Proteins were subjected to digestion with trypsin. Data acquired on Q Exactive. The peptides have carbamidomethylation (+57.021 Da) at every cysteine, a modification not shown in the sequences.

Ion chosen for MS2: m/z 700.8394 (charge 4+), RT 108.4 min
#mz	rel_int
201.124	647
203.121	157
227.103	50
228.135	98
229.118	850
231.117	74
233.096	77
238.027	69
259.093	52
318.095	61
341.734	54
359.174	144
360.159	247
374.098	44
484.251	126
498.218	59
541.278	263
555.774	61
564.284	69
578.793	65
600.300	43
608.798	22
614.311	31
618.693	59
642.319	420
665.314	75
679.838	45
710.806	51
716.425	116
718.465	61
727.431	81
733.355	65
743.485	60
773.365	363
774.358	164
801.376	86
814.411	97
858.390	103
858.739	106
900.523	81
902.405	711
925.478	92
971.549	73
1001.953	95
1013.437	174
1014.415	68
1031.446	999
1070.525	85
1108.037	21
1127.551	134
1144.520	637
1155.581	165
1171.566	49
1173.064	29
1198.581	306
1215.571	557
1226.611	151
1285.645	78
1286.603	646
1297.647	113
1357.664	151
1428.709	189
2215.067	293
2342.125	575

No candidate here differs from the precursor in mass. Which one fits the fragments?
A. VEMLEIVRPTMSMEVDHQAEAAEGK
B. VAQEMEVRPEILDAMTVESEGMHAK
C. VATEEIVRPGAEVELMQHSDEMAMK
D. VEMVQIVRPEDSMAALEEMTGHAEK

Best fit: D
Ion types: b and y; matched: 4 for A, 0 for B, 0 for C and 14 for D.

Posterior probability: 99%
Peaks accounted for: [(201.124, "a2"), (203.121, "internal MV-CO"), (227.103, "internal PE"), (228.135, "internal VQ"), (229.118, "b2"), (231.117, "internal MV"), (233.096, "internal MT"), (259.093, "internal EE"), (359.174, "internal MVQ"), (360.159, "b3"), (484.251, "y4"), (541.278, "y5"), (642.319, "y6"), (773.365, "y7"), (814.411, "y22+++"), (902.405, "y8"), (1013.437, "y9-H2O"), (1014.415, "y9-NH3"), (1031.446, "y9"), (1144.520, "y10"), (1171.566, "y21++"), (1215.571, "y11"), (1286.603, "y12"), (2342.125, "y21")]